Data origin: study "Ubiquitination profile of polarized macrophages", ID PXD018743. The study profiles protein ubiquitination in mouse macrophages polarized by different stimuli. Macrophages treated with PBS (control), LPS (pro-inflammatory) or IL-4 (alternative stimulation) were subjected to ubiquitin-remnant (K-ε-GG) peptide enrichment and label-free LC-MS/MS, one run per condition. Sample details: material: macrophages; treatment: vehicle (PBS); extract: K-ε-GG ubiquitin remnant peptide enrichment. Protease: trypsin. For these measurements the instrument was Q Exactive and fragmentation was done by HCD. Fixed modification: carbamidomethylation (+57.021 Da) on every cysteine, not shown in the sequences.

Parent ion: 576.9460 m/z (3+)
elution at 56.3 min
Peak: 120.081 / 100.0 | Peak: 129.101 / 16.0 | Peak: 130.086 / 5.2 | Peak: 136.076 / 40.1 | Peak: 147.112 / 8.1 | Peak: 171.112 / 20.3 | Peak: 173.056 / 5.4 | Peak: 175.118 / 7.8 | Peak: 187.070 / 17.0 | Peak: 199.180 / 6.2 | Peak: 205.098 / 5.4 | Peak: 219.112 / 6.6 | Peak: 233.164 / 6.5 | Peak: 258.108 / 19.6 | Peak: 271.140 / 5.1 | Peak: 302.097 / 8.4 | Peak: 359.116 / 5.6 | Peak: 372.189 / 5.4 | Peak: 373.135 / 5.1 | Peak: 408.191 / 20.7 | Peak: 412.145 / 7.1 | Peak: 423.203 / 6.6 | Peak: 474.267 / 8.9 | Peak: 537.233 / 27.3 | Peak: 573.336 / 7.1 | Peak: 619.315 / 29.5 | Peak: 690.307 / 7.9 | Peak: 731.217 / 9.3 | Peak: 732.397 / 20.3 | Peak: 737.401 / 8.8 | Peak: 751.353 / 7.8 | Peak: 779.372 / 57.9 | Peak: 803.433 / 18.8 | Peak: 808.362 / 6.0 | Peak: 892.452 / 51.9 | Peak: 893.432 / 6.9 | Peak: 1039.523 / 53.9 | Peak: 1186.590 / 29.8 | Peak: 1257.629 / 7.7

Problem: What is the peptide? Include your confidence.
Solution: LGDGEAFFLK(+114.04)ECTK
Confidence: confident
Runners-up: -

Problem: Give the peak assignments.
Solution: imm F at 120.081, y1-H2O at 129.101, y1-NH3 at 130.086, y1 at 147.112, b2 at 171.112, internal GD at 173.056, internal GE at 187.070, internal AF at 219.112, internal GEA at 258.108, internal DGE at 302.097, internal GDGE at 359.116, internal K(+114.04)E at 372.189, internal DGEA at 373.135, y3 at 408.191, y4 at 537.233, b7 at 690.307, y5 at 779.372, y6 at 892.452, y7 at 1039.523, y8 at 1186.590, y9 at 1257.629

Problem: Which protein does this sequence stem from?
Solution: Rho GTPase-activating protein 10 (Arhgap10, Q6Y5D8), residues 313 to 326.